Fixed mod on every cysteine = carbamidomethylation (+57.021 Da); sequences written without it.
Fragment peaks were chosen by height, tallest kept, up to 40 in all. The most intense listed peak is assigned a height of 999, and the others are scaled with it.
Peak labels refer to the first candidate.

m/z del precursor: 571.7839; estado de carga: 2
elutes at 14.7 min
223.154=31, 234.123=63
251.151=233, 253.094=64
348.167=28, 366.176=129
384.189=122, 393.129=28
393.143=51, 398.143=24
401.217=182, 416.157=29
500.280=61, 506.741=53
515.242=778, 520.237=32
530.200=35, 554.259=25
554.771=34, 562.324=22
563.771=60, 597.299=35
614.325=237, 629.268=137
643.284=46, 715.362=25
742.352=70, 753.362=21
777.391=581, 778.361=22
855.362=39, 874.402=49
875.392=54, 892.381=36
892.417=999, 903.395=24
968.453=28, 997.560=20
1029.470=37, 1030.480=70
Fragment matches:
401.217: y3 +PER
500.280: y4 +V
614.325: y5 +N
777.391: y6 +Y
892.417: y7 +D
1029.470: y8 +H
515.242: y8++
251.151: b2 +LH
366.176: b3 +D
643.284: b5 +YN
742.352: b6 +V
968.453: b8 +PE
384.189: y3-NH3
597.299: y5-NH3
874.402: y7-H2O
875.392: y7-NH3
348.167: b3-H2O
223.154: a2
253.094: HD internal
393.143: DYN internal
416.157: HDY internal
530.200: HDYN internal
Best match: LHDYNVPER (prob. 99%)
Chemical formula: C50H75N15O16; Calculated mass: 1141.5516 Da; Error: +1.4 ppm; Measured neutral mass: 1141.553 Da; Order not shown by the fragments: P7-E8

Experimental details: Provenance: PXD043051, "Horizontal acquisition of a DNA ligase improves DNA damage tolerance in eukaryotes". The sample is from Adineta vaga. Sample details: material: whole animal soluble protein extract. Digestion of the proteins employed trypsin. The experiment used timsTOF Pro as its mass spectrometer.